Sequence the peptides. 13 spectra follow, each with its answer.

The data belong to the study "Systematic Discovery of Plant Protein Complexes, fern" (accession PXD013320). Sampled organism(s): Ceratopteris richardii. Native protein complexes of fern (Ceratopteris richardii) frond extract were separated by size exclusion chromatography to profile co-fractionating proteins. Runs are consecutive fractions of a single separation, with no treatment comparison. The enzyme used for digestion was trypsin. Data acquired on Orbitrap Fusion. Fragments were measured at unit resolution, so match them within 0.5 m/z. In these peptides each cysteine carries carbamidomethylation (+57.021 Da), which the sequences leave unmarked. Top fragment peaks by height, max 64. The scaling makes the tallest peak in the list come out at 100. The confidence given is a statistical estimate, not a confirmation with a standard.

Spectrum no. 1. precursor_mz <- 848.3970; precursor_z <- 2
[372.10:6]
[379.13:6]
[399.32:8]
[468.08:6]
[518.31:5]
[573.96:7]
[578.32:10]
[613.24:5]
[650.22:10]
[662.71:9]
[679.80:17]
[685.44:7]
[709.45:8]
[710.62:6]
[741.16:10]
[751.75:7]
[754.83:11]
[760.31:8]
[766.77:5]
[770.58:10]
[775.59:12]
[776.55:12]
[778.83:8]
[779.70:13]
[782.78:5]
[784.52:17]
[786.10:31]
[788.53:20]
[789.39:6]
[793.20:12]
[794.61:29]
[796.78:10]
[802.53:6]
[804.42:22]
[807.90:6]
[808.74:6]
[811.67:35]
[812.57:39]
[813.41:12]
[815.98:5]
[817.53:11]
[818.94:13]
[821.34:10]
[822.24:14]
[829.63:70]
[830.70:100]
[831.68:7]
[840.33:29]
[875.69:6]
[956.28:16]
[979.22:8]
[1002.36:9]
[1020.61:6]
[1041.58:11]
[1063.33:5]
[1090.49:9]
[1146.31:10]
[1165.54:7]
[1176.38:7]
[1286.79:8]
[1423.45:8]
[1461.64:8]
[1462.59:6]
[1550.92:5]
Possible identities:
1. SM(ox)LEEASQSQANGSLK, probability 0.90
Formula: C67H114N20O29S; Calculated monoisotopic mass: 1694.7781 Da; Share of listed intensity explained: 8%; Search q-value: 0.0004; From protein: 26S proteasome non-ATPase regulatory subunit 1 homolog (KP509_24G027100, A0A8T2RTB6); Neutral mass: 1694.779 Da
Peaks accounted for: y(5) 518.31; a(5) 578.32; y(8) 804.42; b(9) 979.22; y(11) 1090.49; y(14) 1461.64; y(14) iso1 1462.59

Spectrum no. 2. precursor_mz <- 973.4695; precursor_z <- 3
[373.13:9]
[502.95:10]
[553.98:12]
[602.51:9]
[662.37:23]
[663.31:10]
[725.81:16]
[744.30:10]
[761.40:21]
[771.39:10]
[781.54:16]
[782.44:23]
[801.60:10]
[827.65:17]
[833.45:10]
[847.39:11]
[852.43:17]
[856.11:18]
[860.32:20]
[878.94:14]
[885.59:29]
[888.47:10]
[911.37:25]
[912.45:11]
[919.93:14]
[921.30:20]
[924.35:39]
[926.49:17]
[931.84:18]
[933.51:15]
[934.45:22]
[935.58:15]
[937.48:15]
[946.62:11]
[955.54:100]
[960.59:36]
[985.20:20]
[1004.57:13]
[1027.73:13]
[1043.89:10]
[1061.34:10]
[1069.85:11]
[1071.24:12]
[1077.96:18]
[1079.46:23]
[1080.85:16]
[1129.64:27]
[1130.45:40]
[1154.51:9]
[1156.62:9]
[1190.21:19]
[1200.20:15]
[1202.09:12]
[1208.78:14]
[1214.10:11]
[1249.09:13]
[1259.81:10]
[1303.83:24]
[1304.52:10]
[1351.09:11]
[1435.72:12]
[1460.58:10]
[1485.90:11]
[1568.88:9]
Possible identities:
1. DVVKEPIAESSAMQDQEGATAVSVEEAK, probability 0.90
Formula: C121H200N32O49S; Calculated monoisotopic mass: 2917.3863 Da; Share of listed intensity explained: 24%; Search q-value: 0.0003; From protein: S1 motif domain-containing protein (KP509_32G048200, A0A8T2QT36); Neutral mass: 2917.387 Da
Peaks accounted for: y(10)(2+) 502.95; y(6) 662.37; y(6) iso1 663.31; y(7)-NH3 744.30; y(7) 761.40; y(15)(2+) or b(7) 781.54; y(16)(2+) 847.39; b(8) 852.43; b(16)-H2O(2+) 856.11; y(9) 933.51; y(19)-H2O(2+) 960.59; y(10) 1004.57; b(20)(2+) 1043.89; y(21)(2+) 1069.85; b(21)(2+) 1079.46; b(26)(2+) 1351.09; b(14) 1485.90

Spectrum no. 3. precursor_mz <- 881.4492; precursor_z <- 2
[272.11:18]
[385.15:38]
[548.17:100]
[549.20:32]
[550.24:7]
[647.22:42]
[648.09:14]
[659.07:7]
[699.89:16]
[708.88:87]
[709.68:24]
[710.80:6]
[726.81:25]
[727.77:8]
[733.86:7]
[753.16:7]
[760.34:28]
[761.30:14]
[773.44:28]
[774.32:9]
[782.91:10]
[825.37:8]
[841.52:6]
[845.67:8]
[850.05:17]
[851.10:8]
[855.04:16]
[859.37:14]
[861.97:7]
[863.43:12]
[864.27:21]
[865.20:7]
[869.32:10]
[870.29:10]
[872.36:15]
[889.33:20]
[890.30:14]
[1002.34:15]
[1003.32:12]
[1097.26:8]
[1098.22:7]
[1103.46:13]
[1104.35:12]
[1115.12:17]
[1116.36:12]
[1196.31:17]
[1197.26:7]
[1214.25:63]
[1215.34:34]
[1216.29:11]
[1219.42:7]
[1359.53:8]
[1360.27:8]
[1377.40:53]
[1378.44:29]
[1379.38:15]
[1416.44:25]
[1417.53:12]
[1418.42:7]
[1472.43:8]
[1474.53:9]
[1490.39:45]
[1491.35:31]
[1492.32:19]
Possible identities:
1. SEEPTDTLELVYIPR, probability 0.99
Formula: C78H124N18O28; Calculated monoisotopic mass: 1760.8832 Da; Share of listed intensity explained: 70%; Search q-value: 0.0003; From protein: Lipoxygenase (KP509_04G085300, A0A8T2V210); Neutral mass: 1760.884 Da
Peaks accounted for: y(2) 272.11; y(3) 385.15; y(4) 548.17; y(4) iso1 549.20; y(5) 647.22; y(5) iso1 648.09; b(6) 659.07; y(12)-H2O(2+) 699.89; y(12)(2+) 708.88; y(6) 760.34; y(6) iso1 761.30; y(13)(2+) 773.44; y(7) 889.33; y(7) iso1 890.30; y(8) or b(9) 1002.34; b(10)-H2O 1097.26; b(10)-H2O iso1 1098.22; y(9) 1103.46; b(10) 1115.12; b(11)-H2O 1196.31; b(11)-H2O iso1 1197.26; b(11) 1214.25; b(11) iso1 1215.34; b(12)-H2O 1359.53; b(12) 1377.40; b(12) iso1 1378.44; y(12) 1416.44; y(12) iso1 1417.53; b(13)-H2O 1472.43; b(13) 1490.39; b(13) iso1 1491.35

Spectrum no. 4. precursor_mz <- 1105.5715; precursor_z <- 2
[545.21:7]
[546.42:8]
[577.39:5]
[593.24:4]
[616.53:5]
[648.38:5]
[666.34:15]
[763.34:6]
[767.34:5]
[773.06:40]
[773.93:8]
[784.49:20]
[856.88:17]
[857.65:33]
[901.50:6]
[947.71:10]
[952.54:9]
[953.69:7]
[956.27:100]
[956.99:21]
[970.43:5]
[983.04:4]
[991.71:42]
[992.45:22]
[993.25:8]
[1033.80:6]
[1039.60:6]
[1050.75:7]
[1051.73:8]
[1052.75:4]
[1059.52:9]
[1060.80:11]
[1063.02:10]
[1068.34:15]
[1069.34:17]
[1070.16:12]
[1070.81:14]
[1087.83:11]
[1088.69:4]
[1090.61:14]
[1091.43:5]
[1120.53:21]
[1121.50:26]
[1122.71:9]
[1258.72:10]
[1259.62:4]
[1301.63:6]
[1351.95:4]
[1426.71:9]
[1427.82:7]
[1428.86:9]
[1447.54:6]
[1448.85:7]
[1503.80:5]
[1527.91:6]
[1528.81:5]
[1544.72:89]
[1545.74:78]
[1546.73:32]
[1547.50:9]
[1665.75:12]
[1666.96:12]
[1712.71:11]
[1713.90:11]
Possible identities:
1. EVAPTPAPPTEPAPAPAAPTAEK, probability 0.90
Formula: C99H156N24O33; Calculated monoisotopic mass: 2209.1267 Da; Share of listed intensity explained: 58%; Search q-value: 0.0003; From protein: Uncharacterized protein (KP509_09G022000, A0A8T2TYN5); Neutral mass: 2209.128 Da
Peaks accounted for: y(5) 545.21; b(6)-H2O 577.39; b(7)-H2O 648.38; b(7) 666.34; b(8) 763.34; y(8)-NH3 767.34; y(16)(2+) 773.06; y(8) 784.49; y(18)(2+) 856.88; y(10) 952.54; y(10) iso1 953.69; y(20)(2+) 956.27; y(21)(2+) 991.71; b(11) 1090.61; b(11) iso1 1091.43; y(12) 1120.53; b(13) 1258.72; b(13) iso1 1259.62; b(15) 1426.71; b(15) iso1 1427.82; y(15) 1447.54; y(16) 1544.72; y(16) iso1 1545.74; b(18) 1665.75; y(18) 1712.71; y(18) iso1 1713.90

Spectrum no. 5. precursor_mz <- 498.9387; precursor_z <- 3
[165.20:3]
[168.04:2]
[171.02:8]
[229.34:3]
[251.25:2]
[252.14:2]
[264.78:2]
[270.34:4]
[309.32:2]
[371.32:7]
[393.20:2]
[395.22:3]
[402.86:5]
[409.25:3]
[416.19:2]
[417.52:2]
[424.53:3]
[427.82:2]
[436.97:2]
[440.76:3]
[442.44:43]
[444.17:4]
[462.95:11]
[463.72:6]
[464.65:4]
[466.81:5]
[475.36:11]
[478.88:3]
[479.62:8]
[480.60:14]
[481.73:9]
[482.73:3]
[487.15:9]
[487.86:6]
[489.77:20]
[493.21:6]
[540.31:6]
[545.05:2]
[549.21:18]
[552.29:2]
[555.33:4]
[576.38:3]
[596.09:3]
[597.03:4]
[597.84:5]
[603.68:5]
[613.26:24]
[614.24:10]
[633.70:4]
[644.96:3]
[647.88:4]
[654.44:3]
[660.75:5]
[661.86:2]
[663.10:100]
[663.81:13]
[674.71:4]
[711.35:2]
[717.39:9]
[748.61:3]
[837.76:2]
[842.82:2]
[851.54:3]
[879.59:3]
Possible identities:
1. AVVEEHREELKR, probability 0.99
Formula: C63H107N21O21; Calculated monoisotopic mass: 1493.7950 Da; Share of listed intensity explained: 43%; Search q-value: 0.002; From protein: CBS domain-containing protein (KP509_04G044300, A0A8T2UWG9); Neutral mass: 1493.794 Da
Peaks accounted for: b(2) 171.02; b(3)-H2O 252.14; y(10)(3+) 442.44; y(7)-H2O(2+) or y(11)(3+) 475.36; y(8)(2+) 549.21; y(9)(2+) 613.26; y(10)(2+) 663.10

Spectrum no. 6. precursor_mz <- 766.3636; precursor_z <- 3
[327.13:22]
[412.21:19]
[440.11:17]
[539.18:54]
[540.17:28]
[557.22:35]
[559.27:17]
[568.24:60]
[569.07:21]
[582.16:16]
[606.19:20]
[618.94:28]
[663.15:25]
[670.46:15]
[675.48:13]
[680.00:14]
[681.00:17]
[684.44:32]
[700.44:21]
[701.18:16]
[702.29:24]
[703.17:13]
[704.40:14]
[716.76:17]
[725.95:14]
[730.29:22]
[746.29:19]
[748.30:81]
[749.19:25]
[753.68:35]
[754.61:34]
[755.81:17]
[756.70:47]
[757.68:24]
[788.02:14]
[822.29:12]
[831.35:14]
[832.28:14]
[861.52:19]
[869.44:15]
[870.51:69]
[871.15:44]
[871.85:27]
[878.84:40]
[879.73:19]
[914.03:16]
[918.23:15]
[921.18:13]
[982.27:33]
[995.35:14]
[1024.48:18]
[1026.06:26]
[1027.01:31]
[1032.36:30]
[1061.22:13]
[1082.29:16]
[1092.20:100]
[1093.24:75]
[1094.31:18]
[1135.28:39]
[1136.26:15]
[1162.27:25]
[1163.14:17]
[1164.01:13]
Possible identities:
1. TGGNQVPEMFTPANTAIYEEK, probability 0.90
Formula: C100H153N25O35S; Calculated monoisotopic mass: 2296.0682 Da; Share of listed intensity explained: 24%; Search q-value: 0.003; From protein: Tyrosinase copper-binding domain-containing protein (KP509_05G097300, A0A8T2UP64); Neutral mass: 2296.069 Da
Peaks accounted for: b(5)-H2O 440.11; b(6)-H2O 539.18; b(6) 557.22; y(4) or y(10)(2+) 568.24; y(11)(2+) 618.94; y(5)-H2O 663.15; y(14)(2+) 822.29; y(15)(2+) 870.51; y(10) 1135.28; y(10) iso1 1136.26; b(11) 1162.27; b(11) iso1 1163.14

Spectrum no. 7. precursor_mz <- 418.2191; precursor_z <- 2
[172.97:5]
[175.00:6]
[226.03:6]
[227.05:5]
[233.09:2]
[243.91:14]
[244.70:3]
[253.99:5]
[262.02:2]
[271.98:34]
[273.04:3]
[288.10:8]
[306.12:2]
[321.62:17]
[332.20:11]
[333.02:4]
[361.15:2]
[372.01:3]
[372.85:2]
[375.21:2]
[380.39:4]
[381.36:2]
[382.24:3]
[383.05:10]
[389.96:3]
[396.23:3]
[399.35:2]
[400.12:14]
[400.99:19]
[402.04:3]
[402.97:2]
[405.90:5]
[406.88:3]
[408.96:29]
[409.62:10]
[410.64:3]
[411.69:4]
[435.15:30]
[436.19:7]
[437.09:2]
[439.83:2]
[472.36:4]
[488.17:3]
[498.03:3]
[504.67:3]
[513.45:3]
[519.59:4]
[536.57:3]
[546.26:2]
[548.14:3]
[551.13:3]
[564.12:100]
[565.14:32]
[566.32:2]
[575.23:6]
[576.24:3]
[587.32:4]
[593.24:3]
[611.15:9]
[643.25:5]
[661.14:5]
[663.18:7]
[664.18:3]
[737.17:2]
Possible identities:
1. DGVEFLR, probability 0.99
Formula: C37H58N10O12; Calculated monoisotopic mass: 834.4236 Da; Share of listed intensity explained: 66%; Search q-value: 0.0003; From protein: Proteasome subunit beta (KP509_35G055100, A0A8T2QFR2); Neutral mass: 834.424 Da
Peaks accounted for: b(2) 172.97; y(1) 175.00; a(3) 243.91; b(3)-H2O 253.99; b(3) 271.98; y(2) 288.10; y(5)(2+) 332.20; b(4)-H2O 383.05; b(4) 400.99; b(4) iso1 402.04; parent-H2O(2+) 408.96; y(3) 435.15; y(3) iso1 436.19; y(4)-H2O 546.26; b(5) 548.14; y(4) 564.12; y(4) iso1 565.14; b(6)-H2O 643.25; b(6) 661.14; y(5) 663.18; y(5) iso1 664.18

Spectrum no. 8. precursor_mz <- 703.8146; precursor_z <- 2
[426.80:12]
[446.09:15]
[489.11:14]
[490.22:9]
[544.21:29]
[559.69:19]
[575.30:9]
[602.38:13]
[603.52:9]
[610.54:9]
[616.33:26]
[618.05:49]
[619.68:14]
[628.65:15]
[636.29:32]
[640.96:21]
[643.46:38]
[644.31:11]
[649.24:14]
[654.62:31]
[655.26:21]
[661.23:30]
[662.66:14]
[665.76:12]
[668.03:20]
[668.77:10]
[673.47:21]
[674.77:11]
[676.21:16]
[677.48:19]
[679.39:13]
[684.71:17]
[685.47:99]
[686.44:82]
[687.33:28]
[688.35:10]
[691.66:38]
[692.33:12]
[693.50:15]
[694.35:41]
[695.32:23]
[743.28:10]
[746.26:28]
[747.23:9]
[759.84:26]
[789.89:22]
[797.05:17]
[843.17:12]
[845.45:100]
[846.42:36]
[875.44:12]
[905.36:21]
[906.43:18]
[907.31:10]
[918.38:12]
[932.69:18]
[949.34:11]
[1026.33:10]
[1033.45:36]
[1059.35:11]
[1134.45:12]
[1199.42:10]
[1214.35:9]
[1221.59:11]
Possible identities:
1. EMSDVVQENAER, probability 0.90
Formula: C55H91N17O24S; Calculated monoisotopic mass: 1405.6144 Da; Share of listed intensity explained: 26%; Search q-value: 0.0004; From protein: Uncharacterized protein (KP509_34G032800, A0A8T2QK43); Neutral mass: 1405.615 Da
Peaks accounted for: y(4) 489.11; b(5)-H2O 544.21; y(5) 618.05; b(6) 661.23; parent-H2O(2+) 694.35; y(6) 746.26; y(6) iso1 747.23; y(7) 845.45; y(7) iso1 846.42; b(8) 918.38; y(9) 1059.35; b(11)-H2O 1214.35

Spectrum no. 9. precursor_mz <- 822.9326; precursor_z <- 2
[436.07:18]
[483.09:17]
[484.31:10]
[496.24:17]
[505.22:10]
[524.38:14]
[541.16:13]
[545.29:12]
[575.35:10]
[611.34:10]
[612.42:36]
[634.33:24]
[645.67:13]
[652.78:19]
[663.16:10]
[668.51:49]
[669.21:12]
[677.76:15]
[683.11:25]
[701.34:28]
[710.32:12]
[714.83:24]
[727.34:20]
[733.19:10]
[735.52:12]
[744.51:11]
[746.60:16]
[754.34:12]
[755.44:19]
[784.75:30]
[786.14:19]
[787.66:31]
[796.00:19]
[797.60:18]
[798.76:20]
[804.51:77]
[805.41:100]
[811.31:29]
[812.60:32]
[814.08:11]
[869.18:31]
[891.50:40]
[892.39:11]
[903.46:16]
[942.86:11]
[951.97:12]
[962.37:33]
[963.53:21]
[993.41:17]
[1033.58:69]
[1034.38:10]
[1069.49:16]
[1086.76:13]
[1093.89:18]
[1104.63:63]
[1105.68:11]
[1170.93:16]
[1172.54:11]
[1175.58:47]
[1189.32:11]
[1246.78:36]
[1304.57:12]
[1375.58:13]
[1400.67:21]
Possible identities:
1. AQAQAAAAAASVESLASK, probability 0.99
Formula: C68H117N21O26; Calculated monoisotopic mass: 1643.8479 Da; Share of listed intensity explained: 35%; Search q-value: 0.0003; From protein: NAD(P)-binding domain-containing protein (KP509_19G051100, A0A8T2SNV0); Neutral mass: 1643.851 Da
Peaks accounted for: y(5) 505.22; b(6)-NH3 524.38; b(6) 541.16; b(7) 612.42; y(6) 634.33; y(7) 733.19; b(9) 754.34; y(17)(2+) 787.66; parent-H2O(2+) 814.08; y(9) 891.50; y(9) iso1 892.39; y(10) 962.37; y(10) iso1 963.53; y(11) 1033.58; y(11) iso1 1034.38; y(12) 1104.63; y(12) iso1 1105.68; y(13) 1175.58; y(14) 1246.78

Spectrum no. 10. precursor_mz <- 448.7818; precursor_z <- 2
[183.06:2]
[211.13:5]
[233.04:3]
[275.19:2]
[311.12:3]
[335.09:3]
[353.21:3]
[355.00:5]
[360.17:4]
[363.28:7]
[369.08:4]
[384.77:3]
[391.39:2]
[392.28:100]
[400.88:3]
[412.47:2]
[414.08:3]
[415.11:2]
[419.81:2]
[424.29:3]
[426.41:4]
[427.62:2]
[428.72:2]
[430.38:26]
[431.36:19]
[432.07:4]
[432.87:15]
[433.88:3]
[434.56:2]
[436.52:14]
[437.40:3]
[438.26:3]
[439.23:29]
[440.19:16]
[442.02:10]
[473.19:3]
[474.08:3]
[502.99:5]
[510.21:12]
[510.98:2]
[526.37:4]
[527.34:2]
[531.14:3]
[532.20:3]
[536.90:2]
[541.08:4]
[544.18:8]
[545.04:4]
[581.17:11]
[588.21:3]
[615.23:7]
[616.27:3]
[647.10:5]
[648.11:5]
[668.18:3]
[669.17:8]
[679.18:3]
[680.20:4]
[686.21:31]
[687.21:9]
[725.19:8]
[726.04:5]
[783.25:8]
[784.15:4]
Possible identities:
1. LPAAAIAAAK, probability 0.99
Formula: C41H73N11O11; Calculated monoisotopic mass: 895.5491 Da; Share of listed intensity explained: 40%; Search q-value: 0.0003; From protein: Aminotransferase class I/classII large domain-containing protein (KP509_25G051100, A0A8T2RS63); Neutral mass: 895.549 Da
Peaks accounted for: a(2) 183.06; b(2) 211.13; b(4)-H2O 335.09; b(4) 353.21; y(4) 360.17; y(9)(2+) 392.28; y(5) 473.19; y(6) 544.18; y(7) 615.23; y(7) iso1 616.27; b(8) 679.18; y(8) 686.21; y(8) iso1 687.21; y(9) 783.25; y(9) iso1 784.15

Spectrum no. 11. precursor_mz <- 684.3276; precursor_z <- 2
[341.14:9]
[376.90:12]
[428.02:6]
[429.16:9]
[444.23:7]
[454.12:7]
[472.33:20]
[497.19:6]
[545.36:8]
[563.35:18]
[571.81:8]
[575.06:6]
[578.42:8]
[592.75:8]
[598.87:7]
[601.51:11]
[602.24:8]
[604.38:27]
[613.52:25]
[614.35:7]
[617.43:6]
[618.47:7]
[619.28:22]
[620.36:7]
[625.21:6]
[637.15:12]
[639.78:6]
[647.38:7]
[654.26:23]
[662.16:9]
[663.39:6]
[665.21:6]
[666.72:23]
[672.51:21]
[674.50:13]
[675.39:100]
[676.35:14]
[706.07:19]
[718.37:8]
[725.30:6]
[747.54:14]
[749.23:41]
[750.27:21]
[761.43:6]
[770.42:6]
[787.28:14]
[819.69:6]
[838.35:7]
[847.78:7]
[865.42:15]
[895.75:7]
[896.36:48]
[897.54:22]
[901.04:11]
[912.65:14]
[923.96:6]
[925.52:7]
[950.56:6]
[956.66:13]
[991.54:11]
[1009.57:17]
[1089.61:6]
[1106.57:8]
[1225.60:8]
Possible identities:
1. AASEIFSVWDDK, probability 0.99
Formula: C62H90N14O21; Calculated monoisotopic mass: 1366.6405 Da; Share of listed intensity explained: 52%; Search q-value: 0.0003; From protein: Uncharacterized protein (KP509_03G030100, A0A8T2V668); Neutral mass: 1366.641 Da
Peaks accounted for: b(4)-H2O 341.14; y(3) 376.90; a(5) 444.23; b(5)-H2O 454.12; b(5) 472.33; y(4) 563.35; y(10)(2+) 613.52; b(6) 619.28; b(6) iso1 620.36; y(5) 662.16; parent-H2O(2+) 675.39; b(7) 706.07; y(6) 749.23; y(6) iso1 750.27; b(8)-H2O 787.28; y(7) 896.36; y(7) iso1 897.54; b(9) 991.54; y(8) 1009.57; b(10) 1106.57; y(10) 1225.60

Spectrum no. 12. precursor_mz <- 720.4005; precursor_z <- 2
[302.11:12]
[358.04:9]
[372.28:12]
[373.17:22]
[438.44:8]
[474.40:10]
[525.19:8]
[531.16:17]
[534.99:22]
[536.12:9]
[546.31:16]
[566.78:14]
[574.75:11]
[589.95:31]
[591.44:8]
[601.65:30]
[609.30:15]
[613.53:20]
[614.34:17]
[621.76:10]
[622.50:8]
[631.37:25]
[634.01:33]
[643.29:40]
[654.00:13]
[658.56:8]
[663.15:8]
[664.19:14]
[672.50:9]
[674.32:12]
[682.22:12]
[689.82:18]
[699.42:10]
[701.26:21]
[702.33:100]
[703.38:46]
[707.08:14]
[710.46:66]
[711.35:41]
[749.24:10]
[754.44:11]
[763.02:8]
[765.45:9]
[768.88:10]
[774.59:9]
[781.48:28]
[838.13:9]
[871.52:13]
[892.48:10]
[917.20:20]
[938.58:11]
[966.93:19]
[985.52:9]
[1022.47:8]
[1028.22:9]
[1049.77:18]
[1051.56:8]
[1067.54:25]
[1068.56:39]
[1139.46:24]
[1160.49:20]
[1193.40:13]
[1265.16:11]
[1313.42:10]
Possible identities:
1. (ac)-MQAPVLVLNDAVK, probability 0.98
Formula: C64H110N16O19S; Calculated monoisotopic mass: 1438.7854 Da; Share of listed intensity explained: 14%; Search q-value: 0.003; From protein: T-complex protein 1 subunit gamma (KP509_25G052600, A0A8T2RSV5); Neutral mass: 1438.786 Da
Peaks accounted for: b(2) 302.11; b(3) 373.17; y(5) 546.31; y(12)(2+) 634.01; b(6) 682.22; b(7) 781.48; y(8) 871.52; y(10) 1067.54

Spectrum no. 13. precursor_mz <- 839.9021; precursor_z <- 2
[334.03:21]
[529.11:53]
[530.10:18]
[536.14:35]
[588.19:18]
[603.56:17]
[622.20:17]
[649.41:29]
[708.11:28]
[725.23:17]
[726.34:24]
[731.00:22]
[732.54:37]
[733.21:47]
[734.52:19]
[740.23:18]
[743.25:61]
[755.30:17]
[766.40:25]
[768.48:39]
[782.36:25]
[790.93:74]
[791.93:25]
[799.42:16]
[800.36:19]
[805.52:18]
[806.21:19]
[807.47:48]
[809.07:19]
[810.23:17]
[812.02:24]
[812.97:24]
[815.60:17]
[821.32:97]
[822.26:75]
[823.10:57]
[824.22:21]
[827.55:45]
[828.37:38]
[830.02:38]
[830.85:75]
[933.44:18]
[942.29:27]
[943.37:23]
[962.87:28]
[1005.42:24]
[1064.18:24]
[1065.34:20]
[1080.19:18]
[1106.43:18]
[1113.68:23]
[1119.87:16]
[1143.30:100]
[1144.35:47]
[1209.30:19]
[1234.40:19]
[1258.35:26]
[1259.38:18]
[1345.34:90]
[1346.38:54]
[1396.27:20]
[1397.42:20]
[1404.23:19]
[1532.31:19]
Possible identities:
1. FWSDPDTEIELAQK, probability 0.99
Formula: C76H111N17O26; Calculated monoisotopic mass: 1677.7886 Da; Share of listed intensity explained: 29%; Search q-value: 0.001; From protein: Beta-glucosidase-like SFR2, chloroplastic (KP509_33G055200, A0A8T2QR11); Neutral mass: 1677.790 Da
Peaks accounted for: b(2) 334.03; b(4) 536.14; y(5) 588.19; y(13)(2+) 766.40; y(7) 830.02; parent-H2O(2+) 830.85; y(10) 1143.30; y(10) iso1 1144.35; y(11) 1258.35; y(11) iso1 1259.38; y(12) 1345.34; y(12) iso1 1346.38; b(12) 1404.23; b(13) 1532.31